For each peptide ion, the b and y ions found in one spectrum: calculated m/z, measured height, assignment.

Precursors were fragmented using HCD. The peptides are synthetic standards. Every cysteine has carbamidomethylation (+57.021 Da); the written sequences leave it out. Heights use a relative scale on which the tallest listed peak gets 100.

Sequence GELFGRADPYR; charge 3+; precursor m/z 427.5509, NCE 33
175.119/29 = y1+
187.071/30 = b2+
218.121/1 = y3++
300.155/3 = b3+
338.182/2 = y2+
389.204/1 = y6++
417.714/25 = y7++
435.235/100 = y3+
491.249/52 = y8++
547.791/40 = y9++
550.262/2 = y4+
621.299/3 = y5+
660.346/36 = b6+

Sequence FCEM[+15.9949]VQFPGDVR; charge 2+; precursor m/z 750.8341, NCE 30
175.119/11 = y1+
274.187/59 = y2+
308.106/29 = b2+
437.149/16 = b3+
446.236/6 = y4+
543.289/100 = y5+
584.184/19 = b4+
677.300/4 = y11++
683.253/11 = b5+
690.357/64 = y6+
811.311/8 = b6+
818.416/60 = y7+
917.484/36 = y8+
958.380/5 = b7+
1064.519/19 = y9+
1193.562/28 = y10+
1353.593/2 = y11+

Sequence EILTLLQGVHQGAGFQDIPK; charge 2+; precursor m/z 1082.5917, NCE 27
147.113/12 = y1+
243.134/6 = b2+
244.166/100 = y2+
357.250/24 = y3+
457.266/12 = b4+
570.350/18 = b5+
683.434/12 = b6+
804.425/12 = y7+
854.462/12 = y16++
904.471/12 = b17++
904.986/29 = y17++
932.484/24 = y9+
961.528/18 = y18++
1060.542/12 = y10+
1104.641/12 = b10+
1197.601/29 = y11+
1232.700/12 = b11+
1296.670/6 = y12+
1353.691/29 = y13+
1481.750/18 = y14+
1594.834/6 = y15+
1807.934/12 = b17+
1808.965/12 = y17+
1921.018/24 = b18+
1922.049/35 = y18+

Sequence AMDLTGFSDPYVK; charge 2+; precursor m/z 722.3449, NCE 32
147.113/9 = y1+
203.085/25 = b2+
246.181/12 = y2+
318.112/81 = b3+
409.245/4 = y3+
431.196/3 = b4+
506.297/100 = y4+
532.244/6 = b5+
621.324/7 = y5+
708.356/16 = y6+
855.425/15 = y7+
912.446/58 = y8+
1013.494/56 = y9+
1126.578/10 = y10+
1241.605/19 = y11+

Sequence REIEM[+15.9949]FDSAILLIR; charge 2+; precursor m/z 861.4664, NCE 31
175.119/57 = y1+
286.151/4 = b2+
288.203/9 = y2+
401.287/6 = y3+
528.278/29 = b4+
548.242/9 = b9++
604.784/12 = b10++
661.326/6 = b11++
675.313/4 = b5+
698.492/5 = y6+
717.869/7 = b12++
785.524/100 = y7+
900.551/7 = y8+
937.408/46 = b7+
1047.620/8 = y9+
1095.478/17 = b9+
1194.655/9 = y10+
1208.562/16 = b10+
1321.646/12 = b11+
1434.730/7 = b12+
1547.814/14 = b13+
1565.824/7 = y13+

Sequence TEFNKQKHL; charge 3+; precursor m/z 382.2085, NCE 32
132.102/13 = y1+
231.098/12 = b2+
269.161/100 = y2+
327.208/7 = y5++
384.230/22 = y6++
397.256/20 = y3+
438.732/33 = b7++
457.764/26 = y7++
522.285/11 = y8++
525.314/17 = y4+
653.409/23 = y5+
767.452/14 = y6+

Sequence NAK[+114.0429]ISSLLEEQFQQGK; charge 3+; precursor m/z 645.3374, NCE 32
147.113/16 = y1+
186.087/19 = b2+
204.134/50 = y2+
332.193/57 = y3+
414.732/5 = b7++
428.225/43 = b3+
460.251/39 = y4+
471.274/3 = b8++
541.309/29 = b4+
553.777/3 = y9++
607.320/100 = y5+
610.320/5 = y10++
628.341/11 = b5+
697.352/15 = y12++
715.373/35 = b6+
735.378/50 = y6+
828.457/75 = b7+
864.421/75 = y7+
941.541/18 = b8+
993.464/84 = y8+
1070.584/11 = b9+
1106.548/27 = y9+
1393.696/5 = y12+